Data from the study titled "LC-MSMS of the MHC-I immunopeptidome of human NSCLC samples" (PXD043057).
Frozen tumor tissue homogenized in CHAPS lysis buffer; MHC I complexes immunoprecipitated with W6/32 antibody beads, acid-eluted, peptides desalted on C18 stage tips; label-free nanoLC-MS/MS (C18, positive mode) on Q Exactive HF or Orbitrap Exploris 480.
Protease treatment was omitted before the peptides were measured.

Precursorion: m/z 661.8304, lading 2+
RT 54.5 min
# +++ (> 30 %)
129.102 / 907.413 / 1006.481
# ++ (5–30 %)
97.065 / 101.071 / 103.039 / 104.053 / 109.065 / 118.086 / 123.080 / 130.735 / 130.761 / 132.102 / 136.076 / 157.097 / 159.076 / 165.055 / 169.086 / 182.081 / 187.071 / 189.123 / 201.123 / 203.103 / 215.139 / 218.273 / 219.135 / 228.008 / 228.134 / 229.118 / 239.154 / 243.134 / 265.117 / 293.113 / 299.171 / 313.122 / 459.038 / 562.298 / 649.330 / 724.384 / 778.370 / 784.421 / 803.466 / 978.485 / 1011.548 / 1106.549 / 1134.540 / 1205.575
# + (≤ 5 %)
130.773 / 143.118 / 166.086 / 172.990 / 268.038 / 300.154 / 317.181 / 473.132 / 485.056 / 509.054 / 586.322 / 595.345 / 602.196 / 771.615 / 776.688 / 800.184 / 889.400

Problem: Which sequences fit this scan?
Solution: REYLSEEVQAV
Assignment confidence: 0.99
Not ruled out: n/a

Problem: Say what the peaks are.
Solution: 101.071 = immonium Q | 118.086 = y_1+ | 136.076 = immonium Y | 189.123 = y_2+ | 299.171 = y_3-H2O+ | 300.154 = y_3-NH3+ | 317.181 = y_3+ | 562.298 = b_4+ | 649.330 = b_5+ | 778.370 = b_6+ | 889.400 = b_7-H2O+ | 907.413 = b_7+ | 978.485 = a_8+ | 1006.481 = b_8+ | 1106.549 = a_9+ | 1134.540 = b_9+ | 1205.575 = b_10+

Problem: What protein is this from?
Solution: Ubiquitin carboxyl-terminal hydrolase 39 (USP39, Q53GS9), residues 481 to 491.